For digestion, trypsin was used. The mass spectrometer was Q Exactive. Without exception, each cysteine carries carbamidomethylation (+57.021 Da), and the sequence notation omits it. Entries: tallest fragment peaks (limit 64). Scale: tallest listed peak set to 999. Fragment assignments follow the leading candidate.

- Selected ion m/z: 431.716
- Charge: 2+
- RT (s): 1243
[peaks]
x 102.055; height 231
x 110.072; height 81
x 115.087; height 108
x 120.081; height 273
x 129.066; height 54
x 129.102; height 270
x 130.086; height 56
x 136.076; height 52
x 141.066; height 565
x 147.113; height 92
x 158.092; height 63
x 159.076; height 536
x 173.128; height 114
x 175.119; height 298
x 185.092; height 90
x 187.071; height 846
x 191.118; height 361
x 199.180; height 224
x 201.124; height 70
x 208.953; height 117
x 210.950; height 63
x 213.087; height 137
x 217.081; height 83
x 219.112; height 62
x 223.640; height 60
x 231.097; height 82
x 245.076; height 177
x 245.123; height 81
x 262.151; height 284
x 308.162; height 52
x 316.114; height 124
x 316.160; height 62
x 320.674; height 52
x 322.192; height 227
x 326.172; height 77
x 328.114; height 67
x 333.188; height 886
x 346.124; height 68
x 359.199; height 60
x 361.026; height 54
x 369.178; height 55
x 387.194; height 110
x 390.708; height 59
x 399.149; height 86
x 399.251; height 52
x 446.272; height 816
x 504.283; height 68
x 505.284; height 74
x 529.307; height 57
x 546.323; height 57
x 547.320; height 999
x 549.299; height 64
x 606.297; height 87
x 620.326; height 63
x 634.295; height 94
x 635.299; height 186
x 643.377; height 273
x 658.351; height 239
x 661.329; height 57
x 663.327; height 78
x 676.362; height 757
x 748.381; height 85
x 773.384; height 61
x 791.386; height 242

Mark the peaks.
y1 (175.119); y2 (262.151); y3 (333.188); y4 (446.272); y4(2+) (223.640); y5 (547.320); y6 (676.362); y7 (791.386); b2 (187.071); b3 (316.114); y1-NH3 (158.092); y2-NH3 (245.123); y3-NH3 (316.160); y5-H2O (529.307); y6-H2O (658.351); y7-H2O (773.384); y7-H2O(2+) (387.194); b4-H2O (399.149); a2 (159.076); internal ET-H2O (213.087); internal DE-CO (217.081); internal ET (231.097); internal DE (245.076); internal DET-H2O (328.114); internal DET (346.124); immonium E (102.055)

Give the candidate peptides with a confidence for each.
ADETLASR
Reliability: 99%

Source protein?
Uncharacterized protein (BN1205_092210, B6KGI0), residues 234 to 241.

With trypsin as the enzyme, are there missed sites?
Zero missed sites.

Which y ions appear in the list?
y1, y2, y3, y4, y5, y6 and y7.

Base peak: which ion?
The identity of the m/z 547.320 peak is y5: the last 5 residues (TLASR), charge 1+.